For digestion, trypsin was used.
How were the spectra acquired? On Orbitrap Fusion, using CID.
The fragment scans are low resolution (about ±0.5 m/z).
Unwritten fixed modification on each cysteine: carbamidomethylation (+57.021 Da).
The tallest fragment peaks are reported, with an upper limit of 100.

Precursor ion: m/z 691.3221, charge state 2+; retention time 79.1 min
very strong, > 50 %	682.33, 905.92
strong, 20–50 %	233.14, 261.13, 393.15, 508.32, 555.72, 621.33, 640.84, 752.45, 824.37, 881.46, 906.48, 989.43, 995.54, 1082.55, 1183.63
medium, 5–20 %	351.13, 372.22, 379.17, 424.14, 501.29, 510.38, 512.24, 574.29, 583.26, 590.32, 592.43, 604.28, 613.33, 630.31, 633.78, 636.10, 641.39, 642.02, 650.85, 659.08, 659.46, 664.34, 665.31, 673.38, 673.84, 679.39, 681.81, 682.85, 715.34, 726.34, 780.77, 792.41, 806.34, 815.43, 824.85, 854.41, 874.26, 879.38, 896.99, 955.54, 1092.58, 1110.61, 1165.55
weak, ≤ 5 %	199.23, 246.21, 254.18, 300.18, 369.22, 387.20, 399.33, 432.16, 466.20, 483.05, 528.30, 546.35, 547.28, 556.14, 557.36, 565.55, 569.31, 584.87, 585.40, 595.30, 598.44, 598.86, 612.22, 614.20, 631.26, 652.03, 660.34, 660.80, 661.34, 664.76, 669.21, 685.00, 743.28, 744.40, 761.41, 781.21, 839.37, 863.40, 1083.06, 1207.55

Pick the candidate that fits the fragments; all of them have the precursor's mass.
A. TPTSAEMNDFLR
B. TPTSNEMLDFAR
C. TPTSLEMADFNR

Candidate B.

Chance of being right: 0.99
Ion assignments:
* 199.23 = b(2)
* 246.21 = y(2)
* 300.18 = b(3)
* 369.22 = b(4)-H2O
* 387.20 = b(4)
* 393.15 = y(3)
* 501.29 = b(5)
* 508.32 = y(4)
* 604.28 = y(5)-NH3
* 612.22 = b(6)-H2O
* 613.33 = b(6)-NH3
* 614.20 = b(6)-NH3 isotope
* 621.33 = y(5)
* 630.31 = b(6)
* 631.26 = b(6) isotope
* 640.84 = y(11)++
* 682.33 = precursor-H2O++
* 743.28 = b(7)-H2O
* 752.45 = y(6)
* 761.41 = b(7)
* 863.40 = y(7)-H2O
* 881.46 = y(7)
* 989.43 = b(9)
* 995.54 = y(8)
* 1082.55 = y(9)
* 1165.55 = y(10)-H2O
* 1183.63 = y(10)
* 1207.55 = b(11)